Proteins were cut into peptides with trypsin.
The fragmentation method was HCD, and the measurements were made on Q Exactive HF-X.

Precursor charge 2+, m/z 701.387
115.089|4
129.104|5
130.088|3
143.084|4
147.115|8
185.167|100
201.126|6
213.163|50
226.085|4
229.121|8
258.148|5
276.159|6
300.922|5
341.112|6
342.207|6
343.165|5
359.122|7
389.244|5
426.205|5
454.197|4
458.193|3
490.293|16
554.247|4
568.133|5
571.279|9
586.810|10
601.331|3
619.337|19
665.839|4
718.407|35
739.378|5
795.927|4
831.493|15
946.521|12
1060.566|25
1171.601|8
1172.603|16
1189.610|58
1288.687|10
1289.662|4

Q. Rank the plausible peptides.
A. {"IVENDIVETLEK": "high, 99%"}

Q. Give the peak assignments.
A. 129.104 is y1-H2O | 130.088 is y1-NH3 | 147.115 is y1 | 185.167 is a2 | 201.126 is int. VE-CO | 213.163 is b2 | 229.121 is int. VE | 258.148 is y2-H2O | 276.159 is y2 | 341.112 is int. END-H2O | 342.207 is b3 | 343.165 is int. VEN | 359.122 is int. END | 389.244 is y3 | 458.193 is int. VEND | 490.293 is y4 | 571.279 is b5 | 601.331 is y5-H2O | 619.337 is y5 | 718.407 is y6 | 831.493 is y7 | 946.521 is y8 | 1060.566 is y9 | 1171.601 is y10-H2O | 1189.610 is y10 | 1288.687 is y11

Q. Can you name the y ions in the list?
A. y1, y2, y3, y4, y5, y6, y7, y8, y9, y10 and y11.

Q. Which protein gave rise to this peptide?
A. ATP-dependent 6-phosphofructokinase (pfkA, A0AAW9JY02, Carnobacterium maltaromaticum), residues 291 to 302.

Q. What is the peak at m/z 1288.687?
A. The ion y11 gives the peak at m/z 1288.687; it corresponds to the last 11 residues (VENDIVETLEK), charge 1+.